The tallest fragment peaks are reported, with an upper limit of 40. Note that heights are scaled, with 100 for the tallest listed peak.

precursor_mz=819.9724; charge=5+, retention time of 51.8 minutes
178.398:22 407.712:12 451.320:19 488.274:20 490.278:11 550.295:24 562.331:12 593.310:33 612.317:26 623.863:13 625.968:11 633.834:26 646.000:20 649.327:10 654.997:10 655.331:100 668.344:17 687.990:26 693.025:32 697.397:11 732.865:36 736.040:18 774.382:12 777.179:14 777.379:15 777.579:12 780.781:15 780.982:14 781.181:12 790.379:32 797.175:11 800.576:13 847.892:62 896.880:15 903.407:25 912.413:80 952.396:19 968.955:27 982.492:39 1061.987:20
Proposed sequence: [TMTpro]-WAHDK[TMTpro]FS[Phospho]GEEGEIEDDES[Phospho]GTENREEK[TMTpro], 90%; alternatively [TMTpro]-WAHDK[TMTpro]FS[Phospho]GEEGEIEDDESGT[Phospho]ENREEK[TMTpro], 10%
Positional isomers that this scan does not fully resolve.
Modified residues: a TMTpro tag on the N-terminus, a TMTpro tag on K5, phosphorylation on S7, phosphorylation on S18 and a TMTpro tag on K26; Error: +0.4 ppm; Share of listed intensity explained: 52%; Cleavages seen: 10 of 25; Source protein: Thyroid hormone receptor-associated protein 3 (THRAP3, Q9Y2W1); Protein positions: 922-947; Organism: Homo sapiens
Labelled peaks (best match):
ion	m/z
b4^2+	407.712
y1	451.320
y5^2+	490.278
b2	562.331
b5^2+	623.863
b10^3+	625.968
y8^2+	633.834
y9-H3PO4^2+	668.344
b12^3+	687.990
b6^2+	697.397
y10-H3PO4^2+	732.865
y11-H3PO4^2+	790.379
y12-H3PO4^2+	847.892
y12^2+	896.880
y13-H3PO4^2+	912.413
y13-H2O^2+	952.396
y14-H3PO4^2+	968.955
b12-H3PO4^2+	982.492
y16-H3PO4^2+	1061.987

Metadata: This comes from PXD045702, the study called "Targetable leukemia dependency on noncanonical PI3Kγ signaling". The sample was sourced from Homo sapiens. Cleavage enzyme: trypsin. The measurements used Orbitrap Fusion Lumos as the mass spectrometer and HCD for fragmentation.